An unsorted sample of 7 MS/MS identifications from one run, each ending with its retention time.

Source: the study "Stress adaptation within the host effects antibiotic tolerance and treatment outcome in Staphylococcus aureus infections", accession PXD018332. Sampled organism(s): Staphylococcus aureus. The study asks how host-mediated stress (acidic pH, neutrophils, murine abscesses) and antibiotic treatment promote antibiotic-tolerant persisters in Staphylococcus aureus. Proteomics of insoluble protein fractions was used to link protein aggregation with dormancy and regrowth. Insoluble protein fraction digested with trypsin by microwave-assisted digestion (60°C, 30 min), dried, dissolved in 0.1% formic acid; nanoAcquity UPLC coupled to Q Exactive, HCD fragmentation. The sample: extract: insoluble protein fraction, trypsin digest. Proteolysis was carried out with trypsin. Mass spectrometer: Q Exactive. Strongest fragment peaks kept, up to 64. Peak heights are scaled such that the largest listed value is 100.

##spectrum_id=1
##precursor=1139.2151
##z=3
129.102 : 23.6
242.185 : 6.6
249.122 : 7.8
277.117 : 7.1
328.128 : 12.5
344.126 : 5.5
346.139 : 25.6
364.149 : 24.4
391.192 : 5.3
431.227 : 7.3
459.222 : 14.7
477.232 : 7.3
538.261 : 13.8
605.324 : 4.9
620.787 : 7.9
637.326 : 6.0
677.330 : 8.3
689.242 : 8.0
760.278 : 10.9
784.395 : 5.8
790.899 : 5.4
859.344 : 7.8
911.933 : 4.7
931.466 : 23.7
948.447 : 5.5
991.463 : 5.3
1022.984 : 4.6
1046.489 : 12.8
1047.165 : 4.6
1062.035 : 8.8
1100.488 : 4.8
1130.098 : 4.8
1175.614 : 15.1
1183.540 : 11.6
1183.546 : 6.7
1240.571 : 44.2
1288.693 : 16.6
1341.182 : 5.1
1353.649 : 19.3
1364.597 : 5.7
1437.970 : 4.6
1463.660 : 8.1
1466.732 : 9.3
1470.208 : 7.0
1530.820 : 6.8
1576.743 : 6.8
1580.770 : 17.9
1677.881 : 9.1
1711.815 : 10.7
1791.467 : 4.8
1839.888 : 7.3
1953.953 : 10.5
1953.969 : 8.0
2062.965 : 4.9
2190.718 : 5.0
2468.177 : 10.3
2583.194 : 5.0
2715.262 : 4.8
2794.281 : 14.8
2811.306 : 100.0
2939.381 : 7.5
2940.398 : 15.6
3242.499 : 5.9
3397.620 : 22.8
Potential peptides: {"EFSLKPMDSEEAVLQMNLLGHDFFVFTDR": "almost certain, 99%"}
Fragment ions:
y3: 391.192
y4: 538.261
y5: 637.326
y6: 784.395
y7: 931.466
y8: 1046.489
y9: 1183.546
y10: 1240.571
y10(2+): 620.787
y11: 1353.649
y11(2+): 677.330
y12: 1466.732
y13: 1580.770
y13(2+): 790.899
y14: 1711.815
y15: 1839.888
y18(2+): 1062.035
y21: 2468.177
y22: 2583.194
y24: 2811.306
y25: 2939.381
y25(2+): 1470.208
b2: 277.117
b3: 364.149
b4: 477.232
b5: 605.324
b8: 948.447
b12: 1364.597
b13: 1463.660
b14: 1576.743
b18: 2062.965
y15-17(2+): 911.933
y24-17: 2794.281
b3-18: 346.139
b4-18: 459.222
b18-18(2+): 1022.984
a2: 249.122
int(LK): 242.185
int(PMD): 344.126
int(PMDSEE): 689.242
y25 isotope: 2940.398
Another precursor seems to contribute: GLDSGTAFEILSIDIADVDISK, charge 2, m/z 1140.09; its peaks: b10 991.463, y11 1175.614, y12 1288.693, y14 1530.820, y15 1677.881
RT (min): 91.3

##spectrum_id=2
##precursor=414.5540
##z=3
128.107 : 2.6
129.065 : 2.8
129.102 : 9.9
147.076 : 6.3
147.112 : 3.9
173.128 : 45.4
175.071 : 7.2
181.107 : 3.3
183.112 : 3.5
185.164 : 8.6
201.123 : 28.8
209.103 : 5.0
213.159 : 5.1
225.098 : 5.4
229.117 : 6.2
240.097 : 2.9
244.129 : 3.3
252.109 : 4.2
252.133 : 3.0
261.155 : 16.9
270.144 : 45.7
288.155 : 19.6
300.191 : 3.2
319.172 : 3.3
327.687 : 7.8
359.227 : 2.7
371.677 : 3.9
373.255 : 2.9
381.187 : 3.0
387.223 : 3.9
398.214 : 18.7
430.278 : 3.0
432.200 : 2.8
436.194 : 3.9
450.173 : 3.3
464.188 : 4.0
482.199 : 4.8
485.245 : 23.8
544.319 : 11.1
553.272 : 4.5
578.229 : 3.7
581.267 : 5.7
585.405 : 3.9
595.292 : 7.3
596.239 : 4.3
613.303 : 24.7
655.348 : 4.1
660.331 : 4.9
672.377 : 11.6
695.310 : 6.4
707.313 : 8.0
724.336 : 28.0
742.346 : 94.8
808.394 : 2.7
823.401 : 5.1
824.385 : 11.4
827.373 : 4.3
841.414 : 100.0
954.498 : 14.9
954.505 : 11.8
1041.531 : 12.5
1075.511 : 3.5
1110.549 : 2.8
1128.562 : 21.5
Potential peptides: {"ISSLVEQSHNK": "almost certain, 99%"}
Fragment ions:
y1: 147.112
y2: 261.155
y3: 398.214
y4: 485.245
y5: 613.303
y6: 742.346
y6(2+): 371.677
y7: 841.414
y8: 954.498
y9: 1041.531
y10: 1128.562
b2: 201.123
b3: 288.155
y1-18: 129.102
y2-17: 244.129
y3-17: 381.187
y5-18: 595.292
y6-18: 724.336
y7-18: 823.401
y7-17: 824.385
y10-18: 1110.549
b2-18: 183.112
b3-18: 270.144
a2: 173.128
int(SS-28): 147.076
int(SS): 175.071
int(LV-28): 185.164
int(LV): 213.159
int(SH): 225.098
int(VE): 229.117
int(HN): 252.109
int(SLV): 300.191
int(SSLV): 387.223
int(EQSH): 482.199
RT (min): 19.4

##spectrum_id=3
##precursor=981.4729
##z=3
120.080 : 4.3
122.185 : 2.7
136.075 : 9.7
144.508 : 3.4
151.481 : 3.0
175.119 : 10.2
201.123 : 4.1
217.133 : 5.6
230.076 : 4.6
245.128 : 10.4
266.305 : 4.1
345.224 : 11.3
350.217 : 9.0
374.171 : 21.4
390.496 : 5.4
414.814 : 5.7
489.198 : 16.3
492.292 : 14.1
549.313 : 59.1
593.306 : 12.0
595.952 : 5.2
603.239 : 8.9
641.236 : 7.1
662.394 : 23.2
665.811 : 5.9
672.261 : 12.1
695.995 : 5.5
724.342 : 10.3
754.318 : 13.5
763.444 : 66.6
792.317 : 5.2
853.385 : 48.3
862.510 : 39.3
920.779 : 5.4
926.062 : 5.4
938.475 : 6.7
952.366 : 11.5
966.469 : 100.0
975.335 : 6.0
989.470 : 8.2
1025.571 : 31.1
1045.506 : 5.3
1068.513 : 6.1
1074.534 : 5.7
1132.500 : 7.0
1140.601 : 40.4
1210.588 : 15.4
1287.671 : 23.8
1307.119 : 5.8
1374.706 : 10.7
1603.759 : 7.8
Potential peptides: {"LVHGDAMELPFEDNSFDYVTIGFGLR": "almost certain, 99%"}
Fragment ions:
y1: 175.119
y3: 345.224
y4: 492.292
y5: 549.313
y6: 662.394
y7: 763.444
y8: 862.510
y9: 1025.571
y10: 1140.601
y11: 1287.671
y12: 1374.706
y14: 1603.759
y18(2+): 1045.506
b3: 350.217
b6: 593.306
b7: 724.342
b8: 853.385
b9: 966.469
b11: 1210.588
b20-17(2+): 1132.500
a9: 938.475
int(VT): 201.123
int(PF-28): 217.133
int(DN): 230.076
int(PF): 245.128
int(MEL): 374.171
int(PFED): 489.198
int(PFEDN): 603.239
imm. F: 120.080
imm. Y: 136.075
RT (min): 85.7

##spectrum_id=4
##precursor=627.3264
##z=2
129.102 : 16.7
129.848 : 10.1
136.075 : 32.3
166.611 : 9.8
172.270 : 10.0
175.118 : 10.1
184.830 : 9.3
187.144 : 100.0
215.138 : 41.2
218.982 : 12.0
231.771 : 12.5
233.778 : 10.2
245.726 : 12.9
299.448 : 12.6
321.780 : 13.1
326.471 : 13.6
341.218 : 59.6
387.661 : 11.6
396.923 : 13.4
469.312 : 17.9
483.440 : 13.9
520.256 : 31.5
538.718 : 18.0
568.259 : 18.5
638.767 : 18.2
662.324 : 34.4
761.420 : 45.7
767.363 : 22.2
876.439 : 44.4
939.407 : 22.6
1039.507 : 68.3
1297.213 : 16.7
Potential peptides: {"TLYDYEKPPK": "almost certain, 99%"}
Fragment ions:
y3: 341.218
y4: 469.312
y6: 761.420
y7: 876.439
y8: 1039.507
y8(2+): 520.256
b2: 215.138
y1-18: 129.102
a2: 187.144
imm. Y: 136.075
RT (min): 28.6

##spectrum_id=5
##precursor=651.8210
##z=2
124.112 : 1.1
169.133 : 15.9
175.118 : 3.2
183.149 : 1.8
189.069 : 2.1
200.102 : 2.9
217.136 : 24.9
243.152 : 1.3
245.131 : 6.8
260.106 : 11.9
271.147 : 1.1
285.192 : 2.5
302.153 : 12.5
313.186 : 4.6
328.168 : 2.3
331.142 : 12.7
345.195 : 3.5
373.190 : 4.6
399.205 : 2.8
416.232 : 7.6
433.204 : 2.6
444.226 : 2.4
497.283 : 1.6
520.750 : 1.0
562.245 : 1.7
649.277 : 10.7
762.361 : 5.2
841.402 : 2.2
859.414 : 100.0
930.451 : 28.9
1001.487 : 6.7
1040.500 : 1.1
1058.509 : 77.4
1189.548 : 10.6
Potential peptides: {"IMGAAPISEEER": "almost certain, 99%"}
Fragment ions:
y1: 175.118
y3: 433.204
y4: 562.245
y5: 649.277
y6: 762.361
y7: 859.414
y8: 930.451
y9: 1001.487
y10: 1058.509
y11: 1189.548
b2: 245.131
b3: 302.153
b4: 373.190
b5: 444.226
y7-18: 841.402
y10-18: 1040.500
y10-18(2+): 520.750
a2: 217.136
a4: 345.195
a5: 416.232
int(MG): 189.069
int(GAA): 200.102
int(MGA): 260.106
int(MGAA): 331.142
RT (min): 33.7

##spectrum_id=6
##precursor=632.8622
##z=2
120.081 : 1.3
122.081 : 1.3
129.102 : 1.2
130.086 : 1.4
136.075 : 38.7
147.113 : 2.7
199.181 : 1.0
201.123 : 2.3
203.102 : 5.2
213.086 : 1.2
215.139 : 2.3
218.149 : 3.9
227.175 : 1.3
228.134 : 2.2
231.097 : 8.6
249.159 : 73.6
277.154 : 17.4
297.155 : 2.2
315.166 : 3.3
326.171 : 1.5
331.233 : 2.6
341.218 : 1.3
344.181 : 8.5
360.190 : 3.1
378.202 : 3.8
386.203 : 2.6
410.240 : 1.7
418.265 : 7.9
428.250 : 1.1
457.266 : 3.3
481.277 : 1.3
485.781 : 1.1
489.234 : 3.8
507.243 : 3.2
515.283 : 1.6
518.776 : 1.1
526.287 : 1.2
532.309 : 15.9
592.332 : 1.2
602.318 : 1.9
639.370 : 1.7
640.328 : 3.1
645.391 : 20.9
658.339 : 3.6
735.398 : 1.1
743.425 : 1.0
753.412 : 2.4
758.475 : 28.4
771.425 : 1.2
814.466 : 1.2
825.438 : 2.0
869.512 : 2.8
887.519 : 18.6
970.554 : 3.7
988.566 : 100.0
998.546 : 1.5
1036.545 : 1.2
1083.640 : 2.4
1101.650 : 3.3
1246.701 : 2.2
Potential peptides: {"YITELLNSLAK": "almost certain, 99%"}
Fragment ions:
y1: 147.113
y2: 218.149
y3: 331.233
y4: 418.265
y5: 532.309
y6: 645.391
y7: 758.475
y8: 887.519
y9: 988.566
y10: 1101.650
b2: 277.154
b3: 378.202
b4: 507.243
y1-18: 129.102
y1-17: 130.086
y2-17: 201.123
y5-17: 515.283
y8-18: 869.512
y9-18: 970.554
y9-18(2+): 485.781
y10-18: 1083.640
b3-18: 360.190
b4-18: 489.234
b5-18: 602.318
a2: 249.159
int(LL-28): 199.181
int(TE-28): 203.102
int(TE-18): 213.086
int(IT): 215.139
int(LL): 227.175
int(LN): 228.134
int(TE): 231.097
int(LNS-18): 297.155
int(LNS): 315.166
int(ITE-18): 326.171
int(LLN): 341.218
int(ITE): 344.181
int(NSLA): 386.203
int(LLNS): 428.250
int(ITEL): 457.266
imm. Y: 136.075
RT (min): 67.3

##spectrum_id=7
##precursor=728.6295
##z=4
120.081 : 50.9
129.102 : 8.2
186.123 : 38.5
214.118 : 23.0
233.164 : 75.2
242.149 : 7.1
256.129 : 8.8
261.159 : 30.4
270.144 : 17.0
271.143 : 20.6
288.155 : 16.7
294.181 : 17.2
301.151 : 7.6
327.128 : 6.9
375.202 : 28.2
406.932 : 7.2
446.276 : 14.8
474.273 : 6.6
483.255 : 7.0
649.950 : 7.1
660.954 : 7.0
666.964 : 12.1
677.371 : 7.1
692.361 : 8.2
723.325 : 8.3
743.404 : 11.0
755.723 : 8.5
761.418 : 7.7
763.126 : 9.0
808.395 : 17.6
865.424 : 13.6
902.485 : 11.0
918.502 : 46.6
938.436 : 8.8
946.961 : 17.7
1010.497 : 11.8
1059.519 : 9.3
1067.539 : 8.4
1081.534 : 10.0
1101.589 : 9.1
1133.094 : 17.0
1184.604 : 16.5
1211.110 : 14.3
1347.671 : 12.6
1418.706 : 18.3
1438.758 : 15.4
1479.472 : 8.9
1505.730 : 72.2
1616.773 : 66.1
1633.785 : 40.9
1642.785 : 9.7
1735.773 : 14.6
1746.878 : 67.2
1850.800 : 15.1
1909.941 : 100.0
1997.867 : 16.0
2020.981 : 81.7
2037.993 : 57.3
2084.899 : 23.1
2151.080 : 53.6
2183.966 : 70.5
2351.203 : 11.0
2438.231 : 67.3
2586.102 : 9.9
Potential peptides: {"FLNVSSLIQYIQSAYHEPLREEFK": "almost certain, 99%"}
Fragment ions:
y2: 294.181
y7: 918.502
y9: 1184.604
y10: 1347.671
y11: 1418.706
y12: 1505.730
y13: 1633.785
y14: 1746.878
y15: 1909.941
y16: 2037.993
y17: 2151.080
y19: 2351.203
y20: 2438.231
b2: 261.159
b3: 375.202
b4: 474.273
b7: 761.418
y1-18: 129.102
y13-17: 1616.773
y13-18(2+): 808.395
y14-17(2+): 865.424
y15-17(2+): 946.961
y16-17: 2020.981
y16-18(2+): 1010.497
y17-17(2+): 1067.539
y20-17(2+): 1211.110
b7-18: 743.404
a2: 233.164
a4: 446.276
int(NV-28): 186.123
int(NV): 214.118
int(IQ): 242.149
int(SSL-18): 270.144
int(SSL): 288.155
int(NVS): 301.151
imm. F: 120.081
RT (min): 90.5